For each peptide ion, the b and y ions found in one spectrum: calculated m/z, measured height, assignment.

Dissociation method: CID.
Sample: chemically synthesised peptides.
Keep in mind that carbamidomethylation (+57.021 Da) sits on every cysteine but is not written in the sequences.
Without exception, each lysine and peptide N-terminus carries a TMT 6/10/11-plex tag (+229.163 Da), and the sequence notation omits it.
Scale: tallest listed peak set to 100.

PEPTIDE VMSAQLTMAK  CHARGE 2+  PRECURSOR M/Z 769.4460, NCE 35
mass=329.239, height=54 b1
mass=376.276, height=50 y1
mass=447.313, height=49 y2
mass=460.279, height=40 b2
mass=460.775, height=8 y6²⁺
mass=547.311, height=48 b3
mass=578.353, height=52 y3
mass=605.330, height=1 y9²⁺
mass=618.348, height=38 b4
mass=679.401, height=100 y4
mass=746.407, height=98 b5
mass=792.485, height=60 y5
mass=859.491, height=69 b6
mass=920.544, height=48 y6
mass=960.539, height=45 b7
mass=991.581, height=47 y7
mass=1078.613, height=71 y8
mass=1091.579, height=20 b8
mass=1162.616, height=36 b9
mass=1209.653, height=97 y9

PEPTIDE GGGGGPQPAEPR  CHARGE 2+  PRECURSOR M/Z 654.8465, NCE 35
mass=272.172, height=61 y2
mass=287.192, height=2 b1
mass=344.213, height=3 b2
mass=401.235, height=4 b3
mass=458.256, height=5 b4
mass=515.278, height=11 b5
mass=569.304, height=16 y5
mass=612.330, height=2 b6
mass=740.389, height=42 b7
mass=794.416, height=5 y7
mass=851.437, height=3 y8
mass=908.479, height=14 b9
mass=965.480, height=3 y10
mass=1022.501, height=4 y11
mass=1037.521, height=100 b10
mass=1134.574, height=2 b11

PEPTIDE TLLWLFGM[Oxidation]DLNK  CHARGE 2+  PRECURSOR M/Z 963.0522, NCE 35
mass=331.218, height=14 b1
mass=376.276, height=41 y1
mass=444.302, height=45 b2
mass=461.747, height=3 y6²⁺
mass=490.319, height=30 y2
mass=535.281, height=4 y7²⁺
mass=557.386, height=96 b3
mass=591.823, height=3 y8²⁺
mass=603.403, height=93 y3
mass=684.863, height=17 y9²⁺
mass=718.430, height=37 y4
mass=741.405, height=4 y10²⁺
mass=743.465, height=80 b4
mass=797.947, height=37 y11²⁺
mass=856.549, height=100 b5
mass=865.465, height=16 y5
mass=922.487, height=95 y6
mass=1003.618, height=58 b6
mass=1060.639, height=16 b7
mass=1069.555, height=66 y7
mass=1182.639, height=46 y8
mass=1207.675, height=8 b8
mass=1322.702, height=53 b9
mass=1368.718, height=46 y9
mass=1435.786, height=13 b10
mass=1481.802, height=18 y10
mass=1549.829, height=11 b11
mass=1594.886, height=8 y11